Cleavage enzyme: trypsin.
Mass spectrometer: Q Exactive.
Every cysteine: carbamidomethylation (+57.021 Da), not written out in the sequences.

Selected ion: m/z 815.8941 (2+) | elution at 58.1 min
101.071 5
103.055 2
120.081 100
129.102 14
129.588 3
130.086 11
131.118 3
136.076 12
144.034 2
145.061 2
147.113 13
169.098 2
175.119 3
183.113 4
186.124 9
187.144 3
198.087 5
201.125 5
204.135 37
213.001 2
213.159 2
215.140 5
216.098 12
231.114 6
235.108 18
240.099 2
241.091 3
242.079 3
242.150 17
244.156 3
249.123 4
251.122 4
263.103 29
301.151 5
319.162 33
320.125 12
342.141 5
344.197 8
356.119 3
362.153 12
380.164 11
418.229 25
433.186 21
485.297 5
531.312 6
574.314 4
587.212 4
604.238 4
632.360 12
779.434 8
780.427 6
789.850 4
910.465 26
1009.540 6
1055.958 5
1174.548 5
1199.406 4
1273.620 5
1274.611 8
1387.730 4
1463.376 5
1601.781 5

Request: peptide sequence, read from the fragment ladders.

With m/z 815.8941 and charge 2+, the precursor has a neutral mass of 1629.774 Da.

Reading the y ions from the C-terminus, with water plus a proton (19.018) as the start:
y1 147.113: +128.095 = K
y2 204.135: +57.022 = G
y3 319.162: +115.027 = D
y4 418.229: +99.067 = V
y5 531.312: +113.083 = L/I
y6 632.360: +101.048 = T
y7 779.434: +147.074 = F
y8 910.465: +131.031 = M
y9 1009.540: +99.075 = V
The whole peptide (MH+) lies 621.24 above the last y ion, matching residues left unassigned

In the b series, reading runs from the N-terminus and begins at a proton (1.007):
b2 263.103: +262.096 = a gap consistent with D + F, or M + M
b3 320.125: +57.022 = G

Across the two ladders, b 320.125 to the complement of y 1009.540: 302.12 = residues left unassigned

Partial sequence: [262.096]G[302.12]VMFTLVDGK. Each L may be isoleucine.

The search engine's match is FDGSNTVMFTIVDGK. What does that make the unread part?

Gap 262.096 -> FD (262.095)
Gap 302.12 -> SNT (302.123)
Peptide mass: 1629.771 Da (calculated).

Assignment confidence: secure
Peak labels: imm(F) at 120.08; y1-H2O at 129.10; y1-NH3 at 130.09; int(GS) at 145.06; y1 at 147.11; int(TV-H2O) at 183.11; y2-H2O at 186.12; int(TI-CO) at 187.14; int(NT-H2O) at 198.09; int(TV) at 201.13; y2 at 204.14; int(IV) at 213.16; int(TI) at 215.14; int(NT) at 216.10; int(VM) at 231.11; a2 at 235.11; int(FT) at 249.12; b2 at 263.10; y3-H2O at 301.15; y3 at 319.16; b3 at 320.13; int(MFT-H2O) at 362.15; int(MFT) at 380.16; y4 at 418.23; y5 at 531.31; b6-H2O at 604.24; y6 at 632.36; y7 at 779.43; y8 at 910.47; y9 at 1009.54